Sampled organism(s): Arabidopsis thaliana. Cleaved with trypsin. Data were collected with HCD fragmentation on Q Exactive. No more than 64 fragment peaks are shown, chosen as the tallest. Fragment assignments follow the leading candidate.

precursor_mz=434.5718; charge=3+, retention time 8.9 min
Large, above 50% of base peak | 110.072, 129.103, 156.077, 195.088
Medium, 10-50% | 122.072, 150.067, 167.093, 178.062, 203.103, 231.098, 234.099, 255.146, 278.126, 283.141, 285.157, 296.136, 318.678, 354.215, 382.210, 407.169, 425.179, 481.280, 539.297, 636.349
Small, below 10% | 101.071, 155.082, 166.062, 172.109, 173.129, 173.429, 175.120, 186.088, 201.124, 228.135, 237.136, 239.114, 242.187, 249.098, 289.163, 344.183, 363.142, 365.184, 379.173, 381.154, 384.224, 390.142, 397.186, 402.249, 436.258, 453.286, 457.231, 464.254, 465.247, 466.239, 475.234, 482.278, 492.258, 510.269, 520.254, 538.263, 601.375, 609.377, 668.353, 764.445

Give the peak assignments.
156.077 [y(1)], 255.146 [y(2)], 354.215 [y(3)], 482.278 [y(4)], 539.297 [y(5)], 636.349 [y(6)], 318.678 [y(6)++], 764.445 [y(7)], 195.088 [b(2)], 296.136 [b(3)], 425.179 [b(4)], 538.263 [b(5)], 382.210 [b(7)++], 237.136 [y(2)-H2O], 465.247 [y(4)-NH3], 278.126 [b(3)-H2O], 407.169 [b(4)-H2O], 520.254 [b(5)-H2O], 466.239 [b(9)-NH3++], 167.093 [a(2)], 397.186 [a(4)], 510.269 [a(5)], 155.082 [internal PG], 186.088 [internal GQ], 203.103 [internal TE-CO], 228.135 [internal QV], 231.098 [internal TE], 239.114 [internal HT], 242.187 [internal LK], 283.141 [internal PGQ], 285.157 [internal GQV], 344.183 [internal TEL], 384.224 [internal GQVV], 481.280 [internal PGQVV], 101.071 [Q immonium], 110.072 [H immonium]

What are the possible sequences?
GHTELKPGQVVH
Confidence: near certain

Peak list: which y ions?
y1, y2, y3, y4, y5, y6 and y7.

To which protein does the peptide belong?
DNA-directed RNA polymerase V subunit 1 (NRPE1, Q5D869), residues 390 to 401; number of other genes with the same peptide: 5.

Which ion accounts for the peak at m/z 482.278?
The m/z 482.278 peak is y(4), meaning the last 4 residues (QVVH), charge 1+.